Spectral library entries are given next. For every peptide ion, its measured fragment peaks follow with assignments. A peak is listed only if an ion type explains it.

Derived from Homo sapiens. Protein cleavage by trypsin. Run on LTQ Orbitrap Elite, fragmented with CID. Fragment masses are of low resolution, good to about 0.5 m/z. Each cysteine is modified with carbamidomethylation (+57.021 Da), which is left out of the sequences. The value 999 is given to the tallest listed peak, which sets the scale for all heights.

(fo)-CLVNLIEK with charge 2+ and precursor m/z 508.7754
147.11 , 46 = y1
274.12 , 57 = a2
276.09 , 148 = y2
302.15 , 760 = b2
358.42 , 29 = y6++
373.13 , 30 = a3
389.27 , 198 = y3
401.19 , 279 = b3
414.87 , 117 = y7++
599.42 , 41 = y5-NH3
616.45 , 999 = y5
617.60 , 103 = y5 M+1
628.27 , 327 = b5
698.51 , 44 = y6-NH3
715.47 , 991 = y6
741.52 , 70 = b6
870.46 , 140 = b7
Estimated probability: 90%